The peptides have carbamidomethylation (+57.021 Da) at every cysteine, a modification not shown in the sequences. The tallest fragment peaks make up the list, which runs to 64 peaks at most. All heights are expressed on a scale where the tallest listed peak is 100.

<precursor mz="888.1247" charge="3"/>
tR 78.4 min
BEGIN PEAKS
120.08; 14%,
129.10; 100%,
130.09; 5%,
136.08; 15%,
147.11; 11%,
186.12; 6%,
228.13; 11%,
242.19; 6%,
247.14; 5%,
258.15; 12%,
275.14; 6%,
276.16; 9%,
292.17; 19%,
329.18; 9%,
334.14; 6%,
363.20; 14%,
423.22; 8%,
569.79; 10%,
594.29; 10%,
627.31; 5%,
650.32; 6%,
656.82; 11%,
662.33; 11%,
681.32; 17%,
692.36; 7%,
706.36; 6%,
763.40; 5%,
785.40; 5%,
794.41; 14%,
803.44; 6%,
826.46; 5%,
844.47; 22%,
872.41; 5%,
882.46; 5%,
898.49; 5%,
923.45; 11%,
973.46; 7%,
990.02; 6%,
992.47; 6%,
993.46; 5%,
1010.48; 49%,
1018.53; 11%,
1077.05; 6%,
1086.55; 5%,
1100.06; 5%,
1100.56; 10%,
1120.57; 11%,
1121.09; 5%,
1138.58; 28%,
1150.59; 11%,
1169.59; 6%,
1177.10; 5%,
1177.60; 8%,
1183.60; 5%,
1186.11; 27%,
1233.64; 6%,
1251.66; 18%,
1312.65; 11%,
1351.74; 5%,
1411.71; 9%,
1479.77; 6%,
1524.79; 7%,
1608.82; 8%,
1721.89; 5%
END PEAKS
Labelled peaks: imm. F at 120.08, y1-H2O at 129.10, y1-NH3 at 130.09, imm. Y at 136.08, y1 at 147.11, int. GK at 186.12, int. LK at 242.19, y2-H2O at 258.15, b2-NH3 at 275.14, y2 at 276.16, b2 at 292.17, b3 at 363.20, y3 at 423.22, y10++ at 569.79, y5 at 594.29, b5 at 627.31, b11++ at 656.82, y6 at 681.32, b12++ at 706.36, y7 at 794.41, y8 at 923.45, y17++ at 990.02, y9-H2O at 992.47, y9-NH3 at 993.46, y9 at 1010.48, y18++ at 1018.53, y19++ at 1100.06, y19++ iso1 at 1100.56, y10 at 1138.58, y20++ at 1150.59, y21-H2O++ at 1177.10, y21-NH3++ at 1177.60, b10 at 1183.60, y21++ at 1186.11, y11-H2O at 1233.64, y11 at 1251.66, b11 at 1312.65, b12 at 1411.71, y13 at 1479.77, b13 at 1524.79, y14 at 1608.82, y15 at 1721.89
Top hit: YKATYGKELEEVLKSELSGNFEK
Estimated confidence: 0.99
Chemical formula: C120H188N28O40; Error: -0.6 ppm; Intensity explained: 78%; Bonds covered: 19 of 22; Neutral mass: 2661.352 Da

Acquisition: Species: Homo sapiens. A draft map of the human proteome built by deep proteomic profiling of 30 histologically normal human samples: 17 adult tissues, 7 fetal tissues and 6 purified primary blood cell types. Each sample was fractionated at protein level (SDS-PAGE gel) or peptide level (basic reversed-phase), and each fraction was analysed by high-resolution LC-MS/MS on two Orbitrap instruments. The sample: clinical group: histologically normal; time: fetal; material: gut; extract: basic reversed-phase peptide fractionation; method: basic reversed-phase fractionation, LTQ Orbitrap Elite; fraction: 21. Protease for the digest: trypsin. Note that fragmentation was by HCD.